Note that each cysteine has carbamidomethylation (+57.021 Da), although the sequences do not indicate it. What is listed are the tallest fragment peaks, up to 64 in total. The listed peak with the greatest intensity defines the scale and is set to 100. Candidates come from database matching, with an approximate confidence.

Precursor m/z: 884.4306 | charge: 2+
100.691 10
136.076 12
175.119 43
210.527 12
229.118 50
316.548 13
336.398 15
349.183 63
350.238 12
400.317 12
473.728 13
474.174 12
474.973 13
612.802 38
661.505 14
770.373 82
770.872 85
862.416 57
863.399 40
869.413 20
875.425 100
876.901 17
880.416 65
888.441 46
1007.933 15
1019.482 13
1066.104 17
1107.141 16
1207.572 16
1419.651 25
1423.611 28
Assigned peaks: 175.119 is y1, 229.118 is b2, 349.183 is y3, 612.802 is y11++, 770.373 is y14++, 770.872 is y14++ iso1, 875.425 is precursor-H2O++, 880.416 is y8, 888.441 is b8, 1019.482 is y9-NH3, 1207.572 is y11-NH3
Match: VEVSETSRPGFTESSR, probability 90%
PTMs: none; Elemental formula: C73H118N22O29; Calculated monoisotopic mass: 1766.8435 Da; Precursor mass error: +1.8 ppm; Matched intensity: 62%; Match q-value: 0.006; Protein match: Uncharacterized protein (AXG93_2584s1480, A0A176VGN8); Position in protein: 504-519; Taxon: Marchantia polymorpha; Neutral mass: 1766.847 Da

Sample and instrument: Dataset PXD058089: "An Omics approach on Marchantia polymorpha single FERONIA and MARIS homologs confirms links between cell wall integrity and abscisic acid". The sample under study is from Marchantia polymorpha. Conditions of this sample: run type: fraction series; material: thallus with rhizoids; pooled conditions: Tak-1, Tak-2, Mpfer-1, Mpmri-1; extract: strong cation exchange fractionation; fraction: SCX fraction 8. Digestion was done with trypsin. Precursors were fragmented using HCD; instrument: Q Exactive Plus.